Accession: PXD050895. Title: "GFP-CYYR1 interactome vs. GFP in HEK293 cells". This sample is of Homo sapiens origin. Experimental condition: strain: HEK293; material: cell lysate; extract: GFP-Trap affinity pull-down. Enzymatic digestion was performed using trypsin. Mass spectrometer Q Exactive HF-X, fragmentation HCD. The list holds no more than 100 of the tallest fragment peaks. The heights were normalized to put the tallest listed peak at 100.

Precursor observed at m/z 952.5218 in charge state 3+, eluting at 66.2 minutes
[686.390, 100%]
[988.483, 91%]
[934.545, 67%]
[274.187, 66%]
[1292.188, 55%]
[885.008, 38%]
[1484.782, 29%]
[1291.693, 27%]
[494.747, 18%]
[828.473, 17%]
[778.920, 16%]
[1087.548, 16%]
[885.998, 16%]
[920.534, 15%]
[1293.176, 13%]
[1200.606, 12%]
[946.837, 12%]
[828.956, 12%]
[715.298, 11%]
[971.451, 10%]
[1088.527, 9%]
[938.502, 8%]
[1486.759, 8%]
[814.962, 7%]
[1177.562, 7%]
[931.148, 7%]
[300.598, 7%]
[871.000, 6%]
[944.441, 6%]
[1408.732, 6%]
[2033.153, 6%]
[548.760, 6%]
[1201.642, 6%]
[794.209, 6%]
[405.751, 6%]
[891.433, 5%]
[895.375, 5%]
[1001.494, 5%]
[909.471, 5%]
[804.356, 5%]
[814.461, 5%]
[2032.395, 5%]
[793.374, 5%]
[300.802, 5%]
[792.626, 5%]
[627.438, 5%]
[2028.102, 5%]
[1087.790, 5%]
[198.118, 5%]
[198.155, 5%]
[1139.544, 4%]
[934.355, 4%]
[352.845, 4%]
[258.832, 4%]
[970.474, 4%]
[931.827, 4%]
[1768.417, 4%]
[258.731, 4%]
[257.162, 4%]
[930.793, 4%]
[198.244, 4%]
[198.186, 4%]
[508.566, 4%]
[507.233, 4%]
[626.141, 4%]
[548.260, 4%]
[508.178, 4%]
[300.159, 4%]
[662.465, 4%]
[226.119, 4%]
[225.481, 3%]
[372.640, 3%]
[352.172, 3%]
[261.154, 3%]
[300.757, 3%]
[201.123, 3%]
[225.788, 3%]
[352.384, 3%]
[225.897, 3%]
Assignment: RVVLRGEVAYIDGQVLVPPGYGQDVR, 0.90
Calculated monoisotopic mass: 2854.5454 Da
Mass error: -0.6 ppm
Protein's organism: Homo sapiens
Residues whose order the peaks leave open: R1-E7, V8-D12, G13-Q14, P19-D24, V25-R26
Fragment annotation:
mz,ion
257.162,y2-NH3
274.187,y2
405.751,b7++
494.747,y9++
686.390,b12++
778.920,b14++
828.473,b15++
885.008,b16++
891.433,y8
934.545,b17++
946.837,parent-NH3+++
970.474,y9-H2O
971.451,y9-NH3
988.483,y9
1087.548,y10
1291.693,b24++
1292.188,y24-NH3++
1484.782,y14